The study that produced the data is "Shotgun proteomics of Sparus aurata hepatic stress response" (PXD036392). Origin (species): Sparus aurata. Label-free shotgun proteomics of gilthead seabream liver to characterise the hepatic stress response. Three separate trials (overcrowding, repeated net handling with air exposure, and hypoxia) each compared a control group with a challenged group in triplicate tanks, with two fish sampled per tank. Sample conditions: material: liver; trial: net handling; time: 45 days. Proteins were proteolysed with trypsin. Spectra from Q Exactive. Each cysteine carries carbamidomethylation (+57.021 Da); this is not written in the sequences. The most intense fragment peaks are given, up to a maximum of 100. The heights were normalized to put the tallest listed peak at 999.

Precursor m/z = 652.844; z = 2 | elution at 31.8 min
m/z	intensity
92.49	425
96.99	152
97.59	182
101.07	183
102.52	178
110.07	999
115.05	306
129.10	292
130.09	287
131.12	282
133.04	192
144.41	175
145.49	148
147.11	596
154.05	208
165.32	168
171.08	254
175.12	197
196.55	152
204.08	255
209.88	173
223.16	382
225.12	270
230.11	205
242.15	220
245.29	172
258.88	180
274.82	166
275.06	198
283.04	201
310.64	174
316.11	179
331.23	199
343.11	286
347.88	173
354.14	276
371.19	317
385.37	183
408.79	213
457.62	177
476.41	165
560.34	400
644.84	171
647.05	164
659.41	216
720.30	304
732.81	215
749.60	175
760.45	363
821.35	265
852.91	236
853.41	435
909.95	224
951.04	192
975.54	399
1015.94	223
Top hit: GGNTSQTVTQALK
Match confidence: near certain, 99%
PTMs: none | Theoretical neutral mass: 1303.6732 Da | Share of listed intensity explained: 23% | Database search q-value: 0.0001 | Observed mass: 1303.673 Da | Residues whose order the peaks leave open: N3-T4, S5-Q6, T9-Q10, A11-L12
Fragment assignments:
101.07 Imm-Q
115.05 b2
129.10 y1-H2O
130.09 y1-NH3
147.11 y1
331.23 y3
560.34 y5
659.41 y6
760.45 y7
975.54 y9